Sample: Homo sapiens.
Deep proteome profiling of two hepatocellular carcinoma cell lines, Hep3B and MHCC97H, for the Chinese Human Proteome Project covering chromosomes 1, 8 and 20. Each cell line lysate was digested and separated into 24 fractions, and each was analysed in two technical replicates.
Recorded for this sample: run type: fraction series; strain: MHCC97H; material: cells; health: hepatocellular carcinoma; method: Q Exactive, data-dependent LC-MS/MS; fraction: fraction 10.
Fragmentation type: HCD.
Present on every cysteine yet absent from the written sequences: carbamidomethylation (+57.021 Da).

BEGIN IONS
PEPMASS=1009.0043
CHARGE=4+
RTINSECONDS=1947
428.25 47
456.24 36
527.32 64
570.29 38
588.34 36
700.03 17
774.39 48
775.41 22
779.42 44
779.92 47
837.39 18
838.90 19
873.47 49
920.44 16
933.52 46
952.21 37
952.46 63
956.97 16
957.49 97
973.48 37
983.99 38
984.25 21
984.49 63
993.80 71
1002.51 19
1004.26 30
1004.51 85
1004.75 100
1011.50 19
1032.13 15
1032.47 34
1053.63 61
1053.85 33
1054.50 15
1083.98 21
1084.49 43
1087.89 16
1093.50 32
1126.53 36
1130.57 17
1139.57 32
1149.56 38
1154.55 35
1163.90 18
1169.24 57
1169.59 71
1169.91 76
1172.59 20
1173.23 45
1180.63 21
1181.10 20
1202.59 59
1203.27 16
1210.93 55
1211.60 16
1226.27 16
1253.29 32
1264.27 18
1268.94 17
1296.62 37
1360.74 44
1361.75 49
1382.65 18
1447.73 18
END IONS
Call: VKEAVKVAIDAGYRHIDCAYVYQNEHEVGEAIQEK with an M+1 precursor
Confidence in the match: 90%
Elemental formula: C177H275N49O57S | Theoretical neutral mass: 4030.9847 Da | Explained intensity: 48% | Bond coverage: 18 of 34 | Source protein: Aldo-keto reductase family 1 member B10 (AKR1B10, O60218) | Residues: 28-62 | Taxon: Homo sapiens | Observed mass: 4031.988 Da (M+1 peak)
Labelled peaks: y5 at 588.34; y7 at 774.39; y8 at 873.47; y9 at 1002.51; y10 at 1139.57; y10++ at 570.29; y12 at 1382.65; y14++ at 837.39; y18++ at 1083.98; y25+++ at 993.80; y26+++ at 1032.13; y28+++ at 1093.50; y29+++ at 1126.53; y30+++ at 1169.24; y33+++ at 1268.94; y34++++ at 983.99; b4 at 428.25; b5 at 527.32; b10 at 1053.63; b17++ at 933.52; b20++ at 1130.57; b27+++ at 1053.85; b31+++ at 1172.59; y9-H2O at 984.49; p-H2O++++ at 1004.26; p-NH3++++ at 1004.51; p-NH3++++ isotope at 1004.75; y26+++ isotope at 1032.47